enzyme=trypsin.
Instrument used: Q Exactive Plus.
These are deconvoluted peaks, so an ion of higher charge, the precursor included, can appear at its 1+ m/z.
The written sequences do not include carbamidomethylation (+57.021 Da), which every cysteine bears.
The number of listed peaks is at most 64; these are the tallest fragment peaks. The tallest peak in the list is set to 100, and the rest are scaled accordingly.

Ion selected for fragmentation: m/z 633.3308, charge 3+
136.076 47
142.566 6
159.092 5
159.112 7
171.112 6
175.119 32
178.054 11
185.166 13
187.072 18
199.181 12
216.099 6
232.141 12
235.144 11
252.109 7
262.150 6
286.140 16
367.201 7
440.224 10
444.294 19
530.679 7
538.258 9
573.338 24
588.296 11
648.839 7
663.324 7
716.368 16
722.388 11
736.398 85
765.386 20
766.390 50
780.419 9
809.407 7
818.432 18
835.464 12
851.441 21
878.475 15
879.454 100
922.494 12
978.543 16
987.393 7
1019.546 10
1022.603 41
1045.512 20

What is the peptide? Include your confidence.
YVERPAYPSVYEVLGR (0.99)

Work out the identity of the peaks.
136.076 [Imm-Y] | 171.112 [int LG] | 175.119 [y(1)+] | 232.141 [y(2)+] | 235.144 [a(2)+] | 440.224 [b(7)++] | 444.294 [y(4)+] | 573.338 [y(5)+] | 663.324 [b(11)++] | 716.368 [b(6)+] | 736.398 [y(6)+] | 809.407 [y(14)-H2O++] | 818.432 [y(14)++] | 835.464 [y(7)+] | 922.494 [y(8)+] | 1019.546 [y(9)+] | 1045.512 [b(9)-H2O+]

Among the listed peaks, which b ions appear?
b6, b7 and b11.

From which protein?
D-hydantoinase/dihydropyrimidinase (dht, Q9I676), residues 452 to 467.

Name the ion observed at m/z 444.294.
m/z 444.294 is identified as y(4)+, representing the last 4 residues (VLGR), charge 1+.

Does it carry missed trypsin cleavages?
No.